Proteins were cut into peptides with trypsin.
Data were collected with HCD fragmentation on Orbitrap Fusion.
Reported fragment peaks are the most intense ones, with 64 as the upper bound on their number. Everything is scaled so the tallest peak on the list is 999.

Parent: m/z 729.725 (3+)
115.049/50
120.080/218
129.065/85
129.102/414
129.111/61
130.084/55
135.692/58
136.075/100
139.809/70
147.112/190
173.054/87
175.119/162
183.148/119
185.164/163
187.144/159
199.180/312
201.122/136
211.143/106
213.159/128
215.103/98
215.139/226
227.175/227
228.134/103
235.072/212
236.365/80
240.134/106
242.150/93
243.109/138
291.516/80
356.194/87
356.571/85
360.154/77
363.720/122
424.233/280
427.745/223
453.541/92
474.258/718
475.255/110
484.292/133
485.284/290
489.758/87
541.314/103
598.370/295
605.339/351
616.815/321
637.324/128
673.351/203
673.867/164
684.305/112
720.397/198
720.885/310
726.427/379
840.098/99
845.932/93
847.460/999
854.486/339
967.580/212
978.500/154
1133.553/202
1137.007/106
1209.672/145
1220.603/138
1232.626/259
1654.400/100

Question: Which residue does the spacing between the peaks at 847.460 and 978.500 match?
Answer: Gap 131.040: methionine (M), residue mass 131.040.

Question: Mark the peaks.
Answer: 147.11 y1, 474.26 y4, 637.32 y5, 847.46 y7, 424.23 y7^2, 978.50 y8, 489.76 y8^2, 1220.60 y10, 485.28 b4, 598.37 b5, 726.43 b6, 363.72 b6^2, 854.49 b7, 427.75 b7^2, 967.58 b8, 484.29 b8^2, 541.31 b9^2, 1209.67 b10, 605.34 b10^2, 129.10 y1-18, 130.08 y1-17, 129.11 a1, 183.15 internal-PL-28, 201.12 internal-IS, 211.14 internal-PL, 228.13 internal-LN, 242.15 internal-QI, 243.11 internal-NQ, 356.19 internal-QLN, 475.26 internal-LYPT, 136.08 Imm-Y

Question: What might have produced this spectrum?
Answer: RISQIQQLNQMPLYPTEK
ID confidence: almost certain, 99%

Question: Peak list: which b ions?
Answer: b4, b5, b6, b7, b8, b9 and b10.